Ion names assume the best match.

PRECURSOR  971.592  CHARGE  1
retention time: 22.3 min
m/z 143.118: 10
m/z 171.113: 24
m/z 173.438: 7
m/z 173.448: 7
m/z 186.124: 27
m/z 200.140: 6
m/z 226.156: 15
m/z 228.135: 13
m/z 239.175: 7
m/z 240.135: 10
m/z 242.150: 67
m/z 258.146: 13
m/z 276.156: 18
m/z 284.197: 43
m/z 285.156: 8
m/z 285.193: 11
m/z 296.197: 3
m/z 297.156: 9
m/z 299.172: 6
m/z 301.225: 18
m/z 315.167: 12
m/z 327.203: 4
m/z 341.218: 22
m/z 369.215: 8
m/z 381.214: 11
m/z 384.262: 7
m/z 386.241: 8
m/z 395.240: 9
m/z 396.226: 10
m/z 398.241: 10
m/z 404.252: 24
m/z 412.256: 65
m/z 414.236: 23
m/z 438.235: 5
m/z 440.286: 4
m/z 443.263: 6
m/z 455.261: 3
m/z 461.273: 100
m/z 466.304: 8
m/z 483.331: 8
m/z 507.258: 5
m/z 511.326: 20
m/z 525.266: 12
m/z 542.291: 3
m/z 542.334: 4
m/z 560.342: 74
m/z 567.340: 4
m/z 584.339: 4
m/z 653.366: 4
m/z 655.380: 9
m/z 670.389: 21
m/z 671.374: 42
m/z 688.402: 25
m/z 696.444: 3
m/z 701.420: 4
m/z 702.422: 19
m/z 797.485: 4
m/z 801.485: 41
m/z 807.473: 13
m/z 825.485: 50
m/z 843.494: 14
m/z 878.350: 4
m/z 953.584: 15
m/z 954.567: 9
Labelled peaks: {"276.16": "y2", "404.25": "y3", "461.27": "y4", "560.34": "y5", "688.40": "y6", "801.49": "y7", "171.11": "b2", "284.20": "b3", "412.26": "b4", "511.33": "b5", "696.44": "b7", "825.49": "b8", "258.15": "y2-H2O", "386.24": "y3-H2O", "443.26": "y4-H2O", "542.33": "y5-H2O", "670.39": "y6-H2O", "671.37": "y6-NH3", "807.47": "b8-H2O", "143.12": "a2", "384.26": "a4", "483.33": "a5", "797.49": "a8", "953.58": "p-H2O", "954.57": "p-NH3", "186.12": "int(GK)", "200.14": "int(QV-CO)", "228.14": "int(QV)", "242.15": "int(IQ)", "285.16": "int(QVG)", "285.19": "int(VGK)", "297.16": "int(GKE-H2O)", "315.17": "int(GKE)", "341.22": "int(VIQ)", "398.24": "int(IQVG)", "414.24": "int(VGKE)", "440.29": "int(VIQV)"}
Best hit: AVIQVGKEK
Reliability: firm, 99%
Modified residues: none
Intensity explained: 80%
Bond coverage: 7 of 8
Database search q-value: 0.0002
Source protein: Rab11 family-interacting protein 1 (RAB11FIP1, Q6WKZ4)
Location: 43-51
Neutral mass: 970.585 Da

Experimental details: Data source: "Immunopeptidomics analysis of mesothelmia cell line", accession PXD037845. Sample species: Homo sapiens. Take into account that no protease digestion was applied to these peptides. The mass spectrometer was Orbitrap Fusion.